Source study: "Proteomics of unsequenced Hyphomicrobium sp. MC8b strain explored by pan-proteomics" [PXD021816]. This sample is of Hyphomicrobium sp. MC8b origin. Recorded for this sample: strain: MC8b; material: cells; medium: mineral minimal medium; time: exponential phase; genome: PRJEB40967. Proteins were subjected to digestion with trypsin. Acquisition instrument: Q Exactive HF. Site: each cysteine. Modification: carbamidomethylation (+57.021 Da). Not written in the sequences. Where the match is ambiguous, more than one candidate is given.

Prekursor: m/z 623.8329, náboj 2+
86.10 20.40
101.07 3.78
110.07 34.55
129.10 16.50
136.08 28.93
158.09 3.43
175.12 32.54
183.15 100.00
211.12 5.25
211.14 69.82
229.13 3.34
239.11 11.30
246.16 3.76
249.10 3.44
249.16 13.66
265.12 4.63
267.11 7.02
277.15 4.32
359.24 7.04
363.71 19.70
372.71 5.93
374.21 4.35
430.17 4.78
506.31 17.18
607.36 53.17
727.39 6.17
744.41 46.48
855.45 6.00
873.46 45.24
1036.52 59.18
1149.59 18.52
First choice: PLYEHTFLAR - almost certain
Mods: none
Elemental formula: C59H87N15O15
Monoisotopic mass: 1245.6506 Da
Error: +0.5 ppm
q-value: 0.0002
Precursor neutral mass: 1245.651 Da
Marked peaks: immonium L/I (86.10), immonium H (110.07), immonium Y (136.08), y1-NH3 (158.09), y1 (175.12), a2 (183.15), b2 (211.14), y2-NH3 (229.13), internal HT (239.11), y2 (246.16), internal EH-H2O (249.10), internal LY-CO (249.16), internal EH (267.11), internal LY (277.15), y3 (359.24), y6-H2O^2 (363.71), y6^2 (372.71), b3 (374.21), internal YEH (430.17), y4 (506.31), y5 (607.36), y6-NH3 (727.39), y6 (744.41), y7-H2O (855.45), y7 (873.46), y8 (1036.52), y9 (1149.59)